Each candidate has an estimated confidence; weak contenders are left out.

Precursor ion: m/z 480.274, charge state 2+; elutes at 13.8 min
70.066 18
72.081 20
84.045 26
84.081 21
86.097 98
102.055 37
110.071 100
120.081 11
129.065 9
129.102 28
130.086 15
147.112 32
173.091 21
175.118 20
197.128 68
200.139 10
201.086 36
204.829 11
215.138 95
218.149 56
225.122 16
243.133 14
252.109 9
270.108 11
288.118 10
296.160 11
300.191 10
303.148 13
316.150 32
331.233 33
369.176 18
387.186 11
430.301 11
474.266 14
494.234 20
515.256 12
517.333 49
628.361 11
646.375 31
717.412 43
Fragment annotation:
ion	m/z
y(1) +K	147.11
y(2) +A	218.15
y(3) +I	331.23
y(4) +V	430.30
y(5) +S	517.33
y(6) +E	646.38
y(7) +A	717.41
b(2) +EL	243.13
y(1)-H2O	129.10
y(1)-NH3	130.09
y(2)-H2O	200.14
y(6)-H2O	628.36
b(2)-H2O	225.12
b(3)-H2O	296.16
a(1)	102.06
a(2)	215.14
int AE-CO	173.09
int AE	201.09
int AES-H2O	270.11
int AES	288.12
int SVI	300.19
int ESV	316.15
int AESV	387.19
imm. V	72.08
imm. E-H2O	84.05
imm. K-NH3	84.08
imm. L/I	86.10
Peptide candidates:
- ELAESVIAK	high
Modifications: none
Monoisotopic mass: 958.5335 Da
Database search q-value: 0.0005
Residues whose order the peaks leave open: E1-L2

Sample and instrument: This one is from Mus musculus. Recorded for this sample: genotype: wild type; treatment: anti-MCCA antibody pull-down. The digestion used trypsin. Instrument: Q Exactive (fragmentation by HCD).